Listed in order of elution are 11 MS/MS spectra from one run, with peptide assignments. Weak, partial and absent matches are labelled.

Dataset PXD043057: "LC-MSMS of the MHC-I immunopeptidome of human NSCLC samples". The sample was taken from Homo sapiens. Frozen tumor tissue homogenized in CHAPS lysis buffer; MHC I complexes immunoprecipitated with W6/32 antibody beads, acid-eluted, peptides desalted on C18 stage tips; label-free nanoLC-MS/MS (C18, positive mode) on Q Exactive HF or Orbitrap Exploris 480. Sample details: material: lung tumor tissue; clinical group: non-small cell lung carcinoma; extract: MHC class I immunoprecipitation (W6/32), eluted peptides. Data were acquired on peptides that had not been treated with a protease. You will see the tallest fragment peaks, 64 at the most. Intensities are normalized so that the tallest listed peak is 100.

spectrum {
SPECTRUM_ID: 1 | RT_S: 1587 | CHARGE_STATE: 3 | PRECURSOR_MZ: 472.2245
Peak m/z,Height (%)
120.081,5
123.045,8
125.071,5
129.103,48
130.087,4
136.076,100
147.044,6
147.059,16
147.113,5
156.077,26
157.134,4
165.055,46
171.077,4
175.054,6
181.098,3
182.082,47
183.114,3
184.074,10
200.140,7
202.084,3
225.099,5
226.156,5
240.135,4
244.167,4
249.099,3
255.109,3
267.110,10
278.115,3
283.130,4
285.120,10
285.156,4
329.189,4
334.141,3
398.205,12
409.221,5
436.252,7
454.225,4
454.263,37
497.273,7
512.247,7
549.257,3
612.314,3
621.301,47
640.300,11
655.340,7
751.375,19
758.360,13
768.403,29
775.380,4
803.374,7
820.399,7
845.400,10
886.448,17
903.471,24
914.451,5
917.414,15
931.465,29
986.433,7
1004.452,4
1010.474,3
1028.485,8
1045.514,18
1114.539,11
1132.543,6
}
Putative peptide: KPREEQYNSTY
Reliability: 99%
Calculated monoisotopic mass: 1413.6525 Da
Explained intensity: 39%
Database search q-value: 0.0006
Measured neutral mass: 1413.652 Da
Interpreted peaks: {"136.08": "imm(Y)", "182.08": "y1", "226.16": "b2", "283.13": "y2", "512.25": "internal-PREE", "751.38": "b6-17", "768.40": "b6", "803.37": "internal-PREEQY", "903.47": "a7", "931.47": "b7", "1028.49": "b8-17", "1045.51": "b8", "1114.54": "b9-18", "1132.54": "b9"}

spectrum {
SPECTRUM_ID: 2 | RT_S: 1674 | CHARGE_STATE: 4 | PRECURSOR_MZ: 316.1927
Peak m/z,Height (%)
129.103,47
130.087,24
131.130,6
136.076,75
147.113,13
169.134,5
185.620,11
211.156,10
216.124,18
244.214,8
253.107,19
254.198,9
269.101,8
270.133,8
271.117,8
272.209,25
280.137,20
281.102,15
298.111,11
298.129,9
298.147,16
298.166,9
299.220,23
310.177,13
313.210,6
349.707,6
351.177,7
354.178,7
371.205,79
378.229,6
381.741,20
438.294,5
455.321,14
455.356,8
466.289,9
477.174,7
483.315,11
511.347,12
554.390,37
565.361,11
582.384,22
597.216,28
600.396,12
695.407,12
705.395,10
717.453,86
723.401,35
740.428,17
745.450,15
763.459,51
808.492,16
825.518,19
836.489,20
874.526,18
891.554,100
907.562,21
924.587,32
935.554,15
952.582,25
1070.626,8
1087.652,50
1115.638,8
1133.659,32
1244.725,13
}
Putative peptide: RVDGRRLVYK
Reliability: 90%
Calculated monoisotopic mass: 1260.7415 Da
Explained intensity: 45%
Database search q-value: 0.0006
Measured neutral mass: 1260.742 Da
Interpreted peaks: {"129.10": "y1-18", "130.09": "y1-17", "136.08": "imm(Y)", "147.11": "y1", "310.18": "y2", "354.18": "b3-17", "371.21": "b3", "483.32": "internal-GRRL", "723.40": "b6-17", "740.43": "b6", "836.49": "b7-17", "874.53": "y7-17", "891.55": "y7", "924.59": "a8", "935.55": "b8-17", "952.58": "b8", "1087.65": "a9", "1115.64": "b9"}

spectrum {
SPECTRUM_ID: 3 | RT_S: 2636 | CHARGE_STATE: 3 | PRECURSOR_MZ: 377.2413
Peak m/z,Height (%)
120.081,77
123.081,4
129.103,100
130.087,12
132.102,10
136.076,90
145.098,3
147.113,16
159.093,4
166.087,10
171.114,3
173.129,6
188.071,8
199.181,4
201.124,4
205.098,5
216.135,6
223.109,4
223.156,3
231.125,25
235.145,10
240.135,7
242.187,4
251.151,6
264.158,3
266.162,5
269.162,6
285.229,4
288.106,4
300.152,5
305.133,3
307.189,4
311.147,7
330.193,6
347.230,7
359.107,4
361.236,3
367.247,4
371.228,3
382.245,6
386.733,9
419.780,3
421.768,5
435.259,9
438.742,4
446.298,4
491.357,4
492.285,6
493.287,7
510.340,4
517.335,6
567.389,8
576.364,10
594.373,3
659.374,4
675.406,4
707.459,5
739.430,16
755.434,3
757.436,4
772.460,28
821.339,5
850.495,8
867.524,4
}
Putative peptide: unassigned
Measured neutral mass: 1128.702 Da

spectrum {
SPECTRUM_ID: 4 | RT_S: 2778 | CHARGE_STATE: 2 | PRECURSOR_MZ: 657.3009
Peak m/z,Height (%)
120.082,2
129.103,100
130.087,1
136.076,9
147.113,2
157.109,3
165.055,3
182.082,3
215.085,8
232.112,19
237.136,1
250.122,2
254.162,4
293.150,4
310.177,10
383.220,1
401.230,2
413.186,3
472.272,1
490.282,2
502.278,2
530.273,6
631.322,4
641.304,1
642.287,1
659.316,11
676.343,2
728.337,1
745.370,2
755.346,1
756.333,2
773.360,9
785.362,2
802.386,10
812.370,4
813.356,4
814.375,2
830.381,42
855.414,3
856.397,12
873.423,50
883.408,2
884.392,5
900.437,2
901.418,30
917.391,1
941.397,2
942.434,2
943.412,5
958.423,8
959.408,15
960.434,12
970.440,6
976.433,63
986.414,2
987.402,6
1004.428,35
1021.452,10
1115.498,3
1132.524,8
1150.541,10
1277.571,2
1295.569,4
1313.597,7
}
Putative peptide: RPFEENGACKY
Reliability: 99%
Calculated monoisotopic mass: 1312.5870 Da
Explained intensity: 59%
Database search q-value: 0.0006
Measured neutral mass: 1312.587 Da
Interpreted peaks: {"120.08": "imm(F)", "136.08": "imm(Y)", "182.08": "y1", "237.14": "b2-17", "254.16": "b2", "293.15": "y2-17", "310.18": "y2", "383.22": "b3-18", "401.23": "b3", "413.19": "y3", "502.28": "a4", "530.27": "b4", "631.32": "a5", "641.30": "b5-18", "642.29": "b5-17", "659.32": "b5", "745.37": "a6", "755.35": "b6-18", "756.33": "b6-17", "773.36": "b6", "802.39": "a7", "812.37": "b7-18", "813.36": "b7-17", "830.38": "b7", "873.42": "a8", "883.41": "b8-18", "884.39": "b8-17", "901.42": "b8", "976.43": "a9", "986.41": "b9-18", "987.40": "b9-17", "1004.43": "b9", "1115.50": "b10-17", "1132.52": "b10", "1313.60": "precursor"}

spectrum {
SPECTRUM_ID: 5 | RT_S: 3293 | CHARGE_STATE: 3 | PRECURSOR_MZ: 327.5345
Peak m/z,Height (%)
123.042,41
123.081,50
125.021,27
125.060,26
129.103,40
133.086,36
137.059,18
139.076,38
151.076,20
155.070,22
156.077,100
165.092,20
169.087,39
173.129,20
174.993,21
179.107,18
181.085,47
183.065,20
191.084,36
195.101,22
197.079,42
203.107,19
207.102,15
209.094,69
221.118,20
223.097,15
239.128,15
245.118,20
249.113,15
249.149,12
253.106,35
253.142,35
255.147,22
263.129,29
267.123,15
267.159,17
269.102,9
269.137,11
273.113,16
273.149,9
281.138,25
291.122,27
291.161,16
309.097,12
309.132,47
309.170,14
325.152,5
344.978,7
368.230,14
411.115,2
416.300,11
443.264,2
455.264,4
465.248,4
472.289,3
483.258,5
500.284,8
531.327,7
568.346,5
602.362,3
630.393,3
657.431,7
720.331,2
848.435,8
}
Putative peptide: KLSNGLLVH
Reliability: 90%
Calculated monoisotopic mass: 979.5815 Da
Explained intensity: 11%
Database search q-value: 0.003
Measured neutral mass: 979.582 Da
Interpreted peaks: {"156.08": "y1", "255.15": "y2", "368.23": "y3", "443.26": "b4", "472.29": "a5", "483.26": "b5-17", "500.28": "b5"}

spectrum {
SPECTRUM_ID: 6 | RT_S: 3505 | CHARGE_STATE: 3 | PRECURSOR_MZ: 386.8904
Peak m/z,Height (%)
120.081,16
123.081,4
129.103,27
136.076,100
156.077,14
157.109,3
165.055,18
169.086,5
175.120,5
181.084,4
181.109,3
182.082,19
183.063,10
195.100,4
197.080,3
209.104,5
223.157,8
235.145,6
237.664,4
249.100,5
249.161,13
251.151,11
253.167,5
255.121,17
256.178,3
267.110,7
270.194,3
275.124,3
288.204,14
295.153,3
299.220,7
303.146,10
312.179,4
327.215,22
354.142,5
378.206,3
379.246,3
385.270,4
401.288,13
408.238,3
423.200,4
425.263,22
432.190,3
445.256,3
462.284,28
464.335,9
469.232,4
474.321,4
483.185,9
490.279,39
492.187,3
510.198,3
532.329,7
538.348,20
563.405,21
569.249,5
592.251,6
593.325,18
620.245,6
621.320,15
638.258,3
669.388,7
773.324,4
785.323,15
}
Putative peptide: RVAYMILRH
Reliability: 99%
Calculated monoisotopic mass: 1157.6492 Da
Explained intensity: 46%
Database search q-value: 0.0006
Measured neutral mass: 1157.649 Da
Interpreted peaks: {"136.08": "imm(Y)", "156.08": "y1", "256.18": "b2", "295.15": "y2-17", "299.22": "a3", "312.18": "y2", "327.22": "b3", "408.24": "y3-17", "425.26": "y3", "462.28": "a4", "490.28": "b4", "538.35": "y4", "593.33": "a5", "621.32": "b5", "669.39": "y5"}

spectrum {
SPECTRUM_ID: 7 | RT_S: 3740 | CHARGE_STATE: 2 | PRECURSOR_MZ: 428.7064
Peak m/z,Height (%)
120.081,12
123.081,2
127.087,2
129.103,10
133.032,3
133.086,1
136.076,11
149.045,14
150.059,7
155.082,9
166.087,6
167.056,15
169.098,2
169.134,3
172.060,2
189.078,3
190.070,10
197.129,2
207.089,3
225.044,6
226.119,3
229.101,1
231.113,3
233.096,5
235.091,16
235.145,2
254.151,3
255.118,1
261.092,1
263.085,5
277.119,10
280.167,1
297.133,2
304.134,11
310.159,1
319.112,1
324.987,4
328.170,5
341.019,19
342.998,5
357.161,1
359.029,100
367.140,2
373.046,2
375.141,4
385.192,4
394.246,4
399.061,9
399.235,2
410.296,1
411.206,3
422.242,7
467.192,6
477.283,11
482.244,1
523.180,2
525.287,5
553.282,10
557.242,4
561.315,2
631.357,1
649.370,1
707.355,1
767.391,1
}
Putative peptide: MPVGPAPGM
Reliability: 90%
Calculated monoisotopic mass: 855.3983 Da
Explained intensity: 12%
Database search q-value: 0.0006
Measured neutral mass: 855.398 Da
Interpreted peaks: {"150.06": "y1", "229.10": "b2", "304.13": "y3", "310.16": "b3-18", "328.17": "b3", "357.16": "y4-18", "385.19": "b4", "482.24": "b5", "525.29": "a6", "553.28": "b6", "707.36": "b8"}

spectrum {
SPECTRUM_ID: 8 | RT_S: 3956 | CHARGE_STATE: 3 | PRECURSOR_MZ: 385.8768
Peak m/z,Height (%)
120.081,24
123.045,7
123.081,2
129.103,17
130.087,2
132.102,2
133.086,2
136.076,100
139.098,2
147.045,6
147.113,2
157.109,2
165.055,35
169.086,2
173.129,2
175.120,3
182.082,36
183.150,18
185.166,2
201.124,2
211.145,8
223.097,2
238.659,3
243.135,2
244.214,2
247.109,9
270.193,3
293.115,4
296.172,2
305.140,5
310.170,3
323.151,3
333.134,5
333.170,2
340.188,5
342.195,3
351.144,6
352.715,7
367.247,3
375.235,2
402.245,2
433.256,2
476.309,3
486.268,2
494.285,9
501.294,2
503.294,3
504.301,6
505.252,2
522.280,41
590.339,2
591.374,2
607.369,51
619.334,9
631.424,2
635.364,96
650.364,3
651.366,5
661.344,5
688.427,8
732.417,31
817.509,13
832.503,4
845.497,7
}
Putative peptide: no confident match
Measured neutral mass: 1154.609 Da

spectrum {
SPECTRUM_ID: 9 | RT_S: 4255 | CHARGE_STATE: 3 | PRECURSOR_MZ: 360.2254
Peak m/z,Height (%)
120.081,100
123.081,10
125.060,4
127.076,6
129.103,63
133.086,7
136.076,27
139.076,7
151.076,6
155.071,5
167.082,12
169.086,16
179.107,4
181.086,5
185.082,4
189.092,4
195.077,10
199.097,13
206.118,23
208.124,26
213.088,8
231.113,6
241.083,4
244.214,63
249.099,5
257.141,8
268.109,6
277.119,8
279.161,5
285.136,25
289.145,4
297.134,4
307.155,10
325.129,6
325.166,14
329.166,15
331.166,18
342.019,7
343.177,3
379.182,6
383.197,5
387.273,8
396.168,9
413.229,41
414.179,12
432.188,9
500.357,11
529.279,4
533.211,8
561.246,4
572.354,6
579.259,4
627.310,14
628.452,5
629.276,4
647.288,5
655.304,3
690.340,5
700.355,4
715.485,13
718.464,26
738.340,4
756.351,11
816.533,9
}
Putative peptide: VYTSKLVRL
Reliability: 90%
Calculated monoisotopic mass: 1077.6546 Da
Explained intensity: 9%
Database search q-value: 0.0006
Measured neutral mass: 1077.654 Da
Interpreted peaks: {"136.08": "imm(Y)", "387.27": "y3", "500.36": "y4", "628.45": "y5", "715.49": "y6", "816.53": "y7"}

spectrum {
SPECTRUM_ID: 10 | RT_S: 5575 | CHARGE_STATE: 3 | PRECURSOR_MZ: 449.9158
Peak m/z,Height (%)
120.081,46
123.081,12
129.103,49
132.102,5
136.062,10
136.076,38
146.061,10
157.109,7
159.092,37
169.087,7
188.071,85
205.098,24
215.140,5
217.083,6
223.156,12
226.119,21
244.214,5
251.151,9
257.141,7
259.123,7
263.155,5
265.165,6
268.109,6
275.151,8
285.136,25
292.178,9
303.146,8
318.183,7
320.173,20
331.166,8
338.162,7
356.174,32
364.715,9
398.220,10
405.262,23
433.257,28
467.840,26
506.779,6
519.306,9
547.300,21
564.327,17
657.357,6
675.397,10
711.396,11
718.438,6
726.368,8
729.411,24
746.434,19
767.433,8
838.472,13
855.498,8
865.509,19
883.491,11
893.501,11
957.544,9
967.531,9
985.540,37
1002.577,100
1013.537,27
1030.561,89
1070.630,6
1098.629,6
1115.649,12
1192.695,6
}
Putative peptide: RYLNKAFHIW
Reliability: 99%
Calculated monoisotopic mass: 1346.7248 Da
Explained intensity: 46%
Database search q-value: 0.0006
Measured neutral mass: 1346.726 Da
Interpreted peaks: {"120.08": "imm(F)", "136.08": "imm(Y)", "159.09": "imm(W)", "205.10": "y1", "292.18": "a2", "303.15": "b2-17", "318.18": "y2", "320.17": "b2", "356.17": "internal-AFH", "364.72": "b6-18(2+)", "398.22": "internal-FHI", "405.26": "a3", "433.26": "b3", "506.78": "b8-18(2+)", "519.31": "a4", "547.30": "b4", "675.40": "b5", "718.44": "a6", "729.41": "b6-17", "746.43": "b6", "865.51": "a7", "893.50": "b7", "1013.54": "b8-17", "1030.56": "b8"}

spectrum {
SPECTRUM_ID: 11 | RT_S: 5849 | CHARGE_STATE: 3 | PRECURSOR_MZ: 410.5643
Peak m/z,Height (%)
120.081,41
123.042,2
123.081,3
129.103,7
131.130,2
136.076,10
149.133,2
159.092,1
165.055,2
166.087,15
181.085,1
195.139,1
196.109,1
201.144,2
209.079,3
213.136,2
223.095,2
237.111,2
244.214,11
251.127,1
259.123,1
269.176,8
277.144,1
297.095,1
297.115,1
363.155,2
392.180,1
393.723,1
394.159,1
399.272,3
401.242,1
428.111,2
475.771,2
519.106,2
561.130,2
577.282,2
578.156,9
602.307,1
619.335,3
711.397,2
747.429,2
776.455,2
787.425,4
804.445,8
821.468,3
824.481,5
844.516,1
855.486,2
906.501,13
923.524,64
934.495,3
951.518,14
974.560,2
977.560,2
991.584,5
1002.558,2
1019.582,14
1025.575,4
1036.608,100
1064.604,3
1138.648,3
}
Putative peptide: no confident match
Measured neutral mass: 1228.671 Da